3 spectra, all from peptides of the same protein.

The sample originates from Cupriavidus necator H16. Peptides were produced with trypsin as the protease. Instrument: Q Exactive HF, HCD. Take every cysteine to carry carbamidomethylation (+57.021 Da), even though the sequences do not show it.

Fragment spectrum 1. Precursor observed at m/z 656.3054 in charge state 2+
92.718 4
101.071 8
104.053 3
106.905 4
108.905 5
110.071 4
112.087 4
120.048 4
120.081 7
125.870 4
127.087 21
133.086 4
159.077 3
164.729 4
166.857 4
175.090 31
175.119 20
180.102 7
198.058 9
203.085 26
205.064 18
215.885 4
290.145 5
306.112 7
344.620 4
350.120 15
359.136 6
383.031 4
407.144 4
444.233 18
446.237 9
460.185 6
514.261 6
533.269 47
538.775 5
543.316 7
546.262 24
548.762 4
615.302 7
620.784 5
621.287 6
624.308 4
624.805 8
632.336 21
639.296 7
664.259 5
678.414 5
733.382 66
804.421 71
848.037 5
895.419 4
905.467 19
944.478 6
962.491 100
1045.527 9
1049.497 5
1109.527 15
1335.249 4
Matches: {"AMM[Oxidation]GTATVSGVDR": "firm, 99%"}
Fragment matches:
104.053 → imm M
112.087 → imm R-NH3
159.077 → internal GT
175.090 → a2
175.119 → y1
203.085 → b2
205.064 → internal M[Oxidation]G
290.145 → y2
306.112 → internal M[Oxidation]GT
350.120 → b3
407.144 → b4
444.233 → y9-H2O²⁺
446.237 → y4
533.269 → y5
546.262 → y11-H2O²⁺
615.302 → y6-NH3
620.784 → y12²⁺
621.287 → y12²⁺ 13C
624.308 → parent-CH4SO²⁺
632.336 → y6
733.382 → y7
804.421 → y8
905.467 → y9
944.478 → y10-H2O
962.491 → y10
1045.527 → y11-CH4SO
1109.527 → y11

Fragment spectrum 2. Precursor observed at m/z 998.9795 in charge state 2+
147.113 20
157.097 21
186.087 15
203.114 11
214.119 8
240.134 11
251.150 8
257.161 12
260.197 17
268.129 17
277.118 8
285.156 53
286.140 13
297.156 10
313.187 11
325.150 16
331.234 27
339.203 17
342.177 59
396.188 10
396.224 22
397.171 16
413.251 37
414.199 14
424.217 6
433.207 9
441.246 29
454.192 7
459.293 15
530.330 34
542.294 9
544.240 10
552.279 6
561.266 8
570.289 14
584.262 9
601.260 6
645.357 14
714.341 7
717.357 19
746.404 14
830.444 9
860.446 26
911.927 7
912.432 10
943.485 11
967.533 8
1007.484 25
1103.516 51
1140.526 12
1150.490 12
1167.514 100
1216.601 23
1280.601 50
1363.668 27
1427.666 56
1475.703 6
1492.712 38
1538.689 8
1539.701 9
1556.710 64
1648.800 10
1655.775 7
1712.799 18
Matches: {"GVQGVEFICM[Oxidation]NTDAQALK": "firm, 99%"}
Fragment matches:
147.113 → y1
157.097 → b2
186.087 → internal QG
257.161 → a3
260.197 → y2
268.129 → b3-NH3
277.118 → internal EF
285.156 → b3
286.140 → internal GVE
313.187 → internal QAL
325.150 → b4-NH3
331.234 → y3
342.177 → b4
413.251 → a5
414.199 → internal QGVE
424.217 → b5-NH3
433.207 → internal GVEF
441.246 → b5
459.293 → y4
530.330 → y5
542.294 → a6
552.279 → b6-H2O
570.289 → b6
584.262 → y10²⁺
645.357 → y6
714.341 → y12²⁺
717.357 → b7
746.404 → y7
830.444 → b8
860.446 → y8
911.927 → y16-H2O²⁺
912.432 → y16-H2O²⁺ 13C
943.485 → y9-CH4SO
1007.484 → y9
1103.516 → y10-CH4SO
1150.490 → y10-NH3
1167.514 → y10
1216.601 → y11-CH4SO
1280.601 → y11
1363.668 → y12-CH4SO
1427.666 → y12
1492.712 → y13-CH4SO
1556.710 → y13
1648.800 → y15-CH4SO
1655.775 → y14
1712.799 → y15

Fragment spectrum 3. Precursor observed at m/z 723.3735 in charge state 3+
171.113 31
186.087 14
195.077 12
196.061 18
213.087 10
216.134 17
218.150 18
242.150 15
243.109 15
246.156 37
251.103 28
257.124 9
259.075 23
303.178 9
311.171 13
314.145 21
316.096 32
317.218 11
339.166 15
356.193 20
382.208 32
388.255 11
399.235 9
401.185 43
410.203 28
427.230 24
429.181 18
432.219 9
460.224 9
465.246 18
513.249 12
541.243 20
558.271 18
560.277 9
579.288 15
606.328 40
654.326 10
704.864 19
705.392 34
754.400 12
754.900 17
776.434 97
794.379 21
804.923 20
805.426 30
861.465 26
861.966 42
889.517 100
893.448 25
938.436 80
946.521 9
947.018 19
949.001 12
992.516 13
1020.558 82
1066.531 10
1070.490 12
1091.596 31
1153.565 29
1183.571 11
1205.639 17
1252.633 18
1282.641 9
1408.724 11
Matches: {"EM[Oxidation]GILTVGVVSKPFDFEGAR": "firm, 99%"}
Fragment matches:
213.087 → b2-CH4SO
246.156 → y2
259.075 → b2-H2O
303.178 → y3
316.096 → b3-H2O
429.181 → b4-H2O
432.219 → y4
560.277 → b5
579.288 → y5
704.864 → y13²⁺
754.400 → y14²⁺
754.900 → y14²⁺ 13C
804.923 → y15²⁺
805.426 → y15²⁺ 13C
861.465 → y16²⁺
861.966 → y16²⁺ 13C
938.436 → y8
946.521 → y18²⁺
947.018 → y18²⁺ 13C
1066.531 → y9
1153.565 → y10
1252.633 → y11
1408.724 → y13
Likely also present: LGANAMLAVSMAVAK [z=2] - b2 171.113, y2 218.150, b3 242.150, y3 317.218, b4 356.193, y4 388.255, b5 427.230, b6 558.271, y6 606.328, y7 705.392, y8 776.434, y9 889.517, y10 1020.558, y11 1091.596, y12 1205.639

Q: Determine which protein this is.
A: Cell division protein FtsZ (ftsZ, Q0K6M9).

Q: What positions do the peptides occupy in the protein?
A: GVQGVEFICMNTDAQALK (36-53), EMGILTVGVVSKPFDFEGAR (122-141), AMMGTATVSGVDR (223-235).

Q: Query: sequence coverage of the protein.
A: Coverage = 51/397 residues = 13%.